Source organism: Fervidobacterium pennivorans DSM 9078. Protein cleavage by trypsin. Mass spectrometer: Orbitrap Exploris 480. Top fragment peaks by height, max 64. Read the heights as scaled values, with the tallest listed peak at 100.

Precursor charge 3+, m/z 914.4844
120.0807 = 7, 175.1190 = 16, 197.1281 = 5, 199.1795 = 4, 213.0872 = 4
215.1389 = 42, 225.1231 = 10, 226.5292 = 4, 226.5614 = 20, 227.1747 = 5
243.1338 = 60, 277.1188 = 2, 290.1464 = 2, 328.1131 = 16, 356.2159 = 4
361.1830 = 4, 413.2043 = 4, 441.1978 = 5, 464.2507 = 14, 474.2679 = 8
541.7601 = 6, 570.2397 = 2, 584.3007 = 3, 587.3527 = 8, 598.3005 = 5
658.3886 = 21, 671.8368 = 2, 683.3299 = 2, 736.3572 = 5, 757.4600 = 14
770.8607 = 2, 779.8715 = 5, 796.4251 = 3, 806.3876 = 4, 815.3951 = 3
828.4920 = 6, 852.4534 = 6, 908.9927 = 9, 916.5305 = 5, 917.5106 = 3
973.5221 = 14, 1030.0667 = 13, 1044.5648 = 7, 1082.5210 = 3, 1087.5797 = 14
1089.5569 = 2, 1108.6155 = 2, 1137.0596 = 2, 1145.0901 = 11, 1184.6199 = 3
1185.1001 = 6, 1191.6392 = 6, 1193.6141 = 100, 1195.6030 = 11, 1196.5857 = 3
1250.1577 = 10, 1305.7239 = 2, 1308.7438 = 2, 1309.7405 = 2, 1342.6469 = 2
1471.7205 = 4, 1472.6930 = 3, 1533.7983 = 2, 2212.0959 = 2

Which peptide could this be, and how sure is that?
ELLPDDIELNRELFESAVALIADR
Match probability: 0.99

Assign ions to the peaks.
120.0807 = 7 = F immonium, 175.1190 = 16 = y1, 197.1281 = 5 = ?, 199.1795 = 4 = int(LL-CO), 213.0872 = 4 = int(PD)
215.1389 = 42 = a2, 225.1231 = 10 = b2-H2O, 226.5292 = 4 = ?, 226.5614 = 20 = ?, 227.1747 = 5 = int(LL)
243.1338 = 60 = b2, 277.1188 = 2 = int(FE), 290.1464 = 2 = y2, 328.1131 = 16 = int(PDD), 356.2159 = 4 = b3
361.1830 = 4 = y3, 413.2043 = 4 = ?, 441.1978 = 5 = int(LPDD), 464.2507 = 14 = ?, 474.2679 = 8 = y4
541.7601 = 6 = ?, 570.2397 = 2 = int(PDDIE), 584.3007 = 3 = ?, 587.3527 = 8 = y5, 598.3005 = 5 = ?
658.3886 = 21 = y6, 671.8368 = 2 = ?, 683.3299 = 2 = b6, 736.3572 = 5 = ?, 757.4600 = 14 = y7
770.8607 = 2 = ?, 779.8715 = 5 = ?, 796.4251 = 3 = ?, 806.3876 = 4 = ?, 815.3951 = 3 = ?
828.4920 = 6 = y8, 852.4534 = 6 = y15++, 908.9927 = 9 = y16++, 916.5305 = 5 = ?, 917.5106 = 3 = ?
973.5221 = 14 = y17++, 1030.0667 = 13 = y18++, 1044.5648 = 7 = y10, 1082.5210 = 3 = ?, 1087.5797 = 14 = y19++
1089.5569 = 2 = ?, 1108.6155 = 2 = ?, 1137.0596 = 2 = ?, 1145.0901 = 11 = y20++, 1184.6199 = 3 = y21-H2O++
1185.1001 = 6 = y21-NH3++, 1191.6392 = 6 = y11, 1193.6141 = 100 = y21++, 1195.6030 = 11 = ?, 1196.5857 = 3 = ?
1250.1577 = 10 = y22++, 1305.7239 = 2 = ?, 1308.7438 = 2 = ?, 1309.7405 = 2 = ?, 1342.6469 = 2 = ?
1471.7205 = 4 = ?, 1472.6930 = 3 = ?, 1533.7983 = 2 = b13-NH3, 2212.0959 = 2 = ?

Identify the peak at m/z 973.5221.
Peak at m/z 973.5221, assigned y17++: the last 17 residues (ELNRELFESAVALIADR), charge 2+.

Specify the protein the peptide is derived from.
Uncharacterized stress-induced protein (Ferpe_1961, H9UER6), residues 192 to 215.